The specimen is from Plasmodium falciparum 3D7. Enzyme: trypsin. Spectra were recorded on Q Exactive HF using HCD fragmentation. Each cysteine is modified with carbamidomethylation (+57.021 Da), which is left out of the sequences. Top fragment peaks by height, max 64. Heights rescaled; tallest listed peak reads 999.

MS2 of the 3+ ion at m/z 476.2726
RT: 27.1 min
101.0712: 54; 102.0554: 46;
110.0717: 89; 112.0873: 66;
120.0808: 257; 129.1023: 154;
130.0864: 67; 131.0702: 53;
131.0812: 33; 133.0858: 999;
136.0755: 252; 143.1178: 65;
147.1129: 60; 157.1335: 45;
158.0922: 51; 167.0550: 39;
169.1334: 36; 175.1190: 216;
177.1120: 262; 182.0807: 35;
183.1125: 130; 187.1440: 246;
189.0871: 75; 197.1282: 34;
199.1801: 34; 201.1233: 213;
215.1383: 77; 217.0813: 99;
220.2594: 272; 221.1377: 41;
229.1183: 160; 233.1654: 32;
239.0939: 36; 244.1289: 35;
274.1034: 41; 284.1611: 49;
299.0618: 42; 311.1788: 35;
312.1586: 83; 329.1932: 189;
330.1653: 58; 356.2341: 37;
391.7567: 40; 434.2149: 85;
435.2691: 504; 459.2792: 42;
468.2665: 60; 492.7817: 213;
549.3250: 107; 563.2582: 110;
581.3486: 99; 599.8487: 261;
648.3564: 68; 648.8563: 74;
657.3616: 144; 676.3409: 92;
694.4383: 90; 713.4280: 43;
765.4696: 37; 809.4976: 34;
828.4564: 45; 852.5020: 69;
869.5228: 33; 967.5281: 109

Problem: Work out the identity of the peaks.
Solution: 112.0873 Imm-R-NH3, 158.0922 y1-NH3, 175.1190 y1, 187.1440 internal TL-CO, 189.0871 internal DT-CO, 197.1282 internal TL-H2O, 201.1233 a2, 215.1383 internal TL, 217.0813 internal DT, 229.1183 b2, 274.1034 internal DSA, 312.1586 b3-H2O, 329.1932 y3, 330.1653 b3, 356.2341 y6++, 391.7567 y7++, 435.2691 y8++, 468.2665 y4-NH3, 492.7817 y9++, 549.3250 y10++, 581.3486 y5-NH3, 599.8487 y11++, 648.3564 y12-H2O++, 648.8563 y12-H2O++ 13C, 657.3616 y12++, 694.4383 y6-NH3, 765.4696 y7-NH3, 852.5020 y8-NH3, 869.5228 y8, 967.5281 y9-NH3

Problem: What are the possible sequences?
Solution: IDTLDSALLRPGR
ID confidence: high, 99%

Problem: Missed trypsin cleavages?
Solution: It has none.

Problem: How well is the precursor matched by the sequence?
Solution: The computed m/z is 476.2719; the error is therefore +1.4 ppm.

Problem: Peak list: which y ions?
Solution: y1, y3, y6, y7, y8, y9, y10, y11 and y12.